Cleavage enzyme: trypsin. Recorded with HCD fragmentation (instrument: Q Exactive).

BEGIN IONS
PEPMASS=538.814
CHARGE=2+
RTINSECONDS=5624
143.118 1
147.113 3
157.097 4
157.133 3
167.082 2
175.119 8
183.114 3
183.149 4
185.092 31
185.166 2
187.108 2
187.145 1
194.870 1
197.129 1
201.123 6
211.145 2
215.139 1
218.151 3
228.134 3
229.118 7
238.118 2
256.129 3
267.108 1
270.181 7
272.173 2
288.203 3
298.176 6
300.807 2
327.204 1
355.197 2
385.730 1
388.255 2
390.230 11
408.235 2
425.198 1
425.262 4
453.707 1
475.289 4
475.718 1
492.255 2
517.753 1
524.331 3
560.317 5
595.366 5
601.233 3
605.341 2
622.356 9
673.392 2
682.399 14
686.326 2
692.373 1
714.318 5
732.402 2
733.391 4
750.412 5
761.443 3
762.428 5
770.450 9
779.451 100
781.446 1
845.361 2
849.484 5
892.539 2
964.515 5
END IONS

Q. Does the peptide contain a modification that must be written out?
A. Yes. To be listed: acetylation on the N-terminus.

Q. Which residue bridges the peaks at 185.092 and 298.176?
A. The difference is 113.084, which corresponds to leucine or isoleucine (L/I), residue mass 113.084.

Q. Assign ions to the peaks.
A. 157.097 = a_2 | 167.082 = b_2-H2O | 175.119 = y_1 | 183.149 = internal-LP-CO | 185.092 = b_2 | 211.145 = internal-LP | 238.118 = internal-PSA-H2O | 256.129 = internal-PSA | 270.181 = a_3 | 288.203 = y_2 | 298.176 = b_3 | 355.197 = internal-PSAV | 390.230 = y_7^2 | 408.235 = y_3-NH3 | 425.262 = y_3 | 492.255 = internal-PSAVH | 524.331 = y_4 | 595.366 = y_5 | 605.341 = internal-PSAVHL | 682.399 = y_6 | 761.443 = y_7-H2O | 762.428 = y_7-NH3 | 779.451 = y_7 | 892.539 = y_8

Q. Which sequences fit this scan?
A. [Acetyl]-AALPSAVHLR
Match probability: 99%
Runners-up: none
Further peaks fit a co-eluting peptide: LDVQFSGLAK, 2+, precursor 539.30. Ions: 147.113 = y_1 | 218.151 = y_2 | 229.118 = b_2 | 388.255 = y_4 | 475.289 = y_5 | 622.356 = y_6 | 750.412 = y_7 | 849.484 = y_8 | 964.515 = y_9